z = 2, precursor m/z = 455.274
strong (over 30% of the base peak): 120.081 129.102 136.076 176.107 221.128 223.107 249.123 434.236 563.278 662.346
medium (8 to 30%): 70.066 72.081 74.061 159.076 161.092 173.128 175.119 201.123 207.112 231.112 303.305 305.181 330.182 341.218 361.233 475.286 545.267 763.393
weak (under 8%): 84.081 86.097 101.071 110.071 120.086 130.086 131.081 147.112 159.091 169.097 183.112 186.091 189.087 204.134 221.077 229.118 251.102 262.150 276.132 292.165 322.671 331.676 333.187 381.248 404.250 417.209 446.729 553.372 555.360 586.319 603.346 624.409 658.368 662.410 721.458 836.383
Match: TSPAIVPPK
Estimated confidence: probable, 90%
Modifications: none
Chemical formula: C42H72N10O12
Calculated mass: 908.5331 Da
Intensity explained: 18%
Source protein: Probable helicase senataxin (Setx, A2AKX3)
Taxon: Mus musculus
Neutral mass: 908.533 Da
Order not fixed by the main ion series: T1-S2, I5-V6
Ions assigned: imm. P 70.066; imm. V 72.081; a1 74.061; imm. K-NH3 84.081; imm. L/I 86.097; y1-H2O 129.102; y1-NH3 130.086; y1 147.112; a2 161.092; b2 189.087; y3 341.218; y7++ 361.233; y5 553.372; y6 624.409; y7 721.458
Probably mixed in: FTVETASR (2+), giving y1 175.119; b2 249.123; y2 262.150; y3 333.187; y4 434.236; y5 563.278; y6 662.346; y7 763.393

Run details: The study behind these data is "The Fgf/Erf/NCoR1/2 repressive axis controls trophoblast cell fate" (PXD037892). Taxon: Mus musculus. Conditions of this sample: strain: TSGFP trophoblast stem cell line; material: trophoblast stem cells; genotype: Tbl1x-3xFlag overexpression; treatment: PD0325901; dose: 3 µM; extract: anti-FLAG co-immunoprecipitation of nuclear extract, on-bead digest; method: Q Exactive HF. The proteins were cleaved with trypsin. These are HCD spectra.